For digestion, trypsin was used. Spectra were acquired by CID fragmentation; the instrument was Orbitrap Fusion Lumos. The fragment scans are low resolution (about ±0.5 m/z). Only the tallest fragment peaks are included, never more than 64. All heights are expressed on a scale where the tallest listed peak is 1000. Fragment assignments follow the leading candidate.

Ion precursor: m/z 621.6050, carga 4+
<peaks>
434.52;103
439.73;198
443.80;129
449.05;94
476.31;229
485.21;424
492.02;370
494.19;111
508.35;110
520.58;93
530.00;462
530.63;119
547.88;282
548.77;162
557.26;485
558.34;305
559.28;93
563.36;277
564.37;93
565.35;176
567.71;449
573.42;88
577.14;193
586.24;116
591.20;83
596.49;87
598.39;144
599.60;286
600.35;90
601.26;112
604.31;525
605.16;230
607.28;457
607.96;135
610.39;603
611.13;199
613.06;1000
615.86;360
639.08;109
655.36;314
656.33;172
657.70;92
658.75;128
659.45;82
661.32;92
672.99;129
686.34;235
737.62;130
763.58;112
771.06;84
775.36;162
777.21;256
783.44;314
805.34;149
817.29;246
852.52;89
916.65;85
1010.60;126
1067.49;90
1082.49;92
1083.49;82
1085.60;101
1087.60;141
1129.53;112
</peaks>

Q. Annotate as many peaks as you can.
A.
* 485.21 = y5
* 598.39 = y6 +L
* 655.36 = y7 +G
* 783.44 = y8 +Q
* 449.05 = y9++ +L
* 1010.60 = y10 +N
* 639.08 = y12++ +HE
* 852.52 = b2 +(+304.21)-DK(+304.21)
* 547.88 = b4++ +QN
* 604.31 = b5++ +L
* 672.99 = b6++ +H
* 530.00 = b8+++ +EN
* 567.71 = b9+++ +L
* 610.39 = b10+++ +Q
* 737.62 = b7++ or b15+++
* 656.33 = y7 M+1

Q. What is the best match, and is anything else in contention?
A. (+304.21)-DK(+304.21)QNLHENLQGLGPGVR, 99%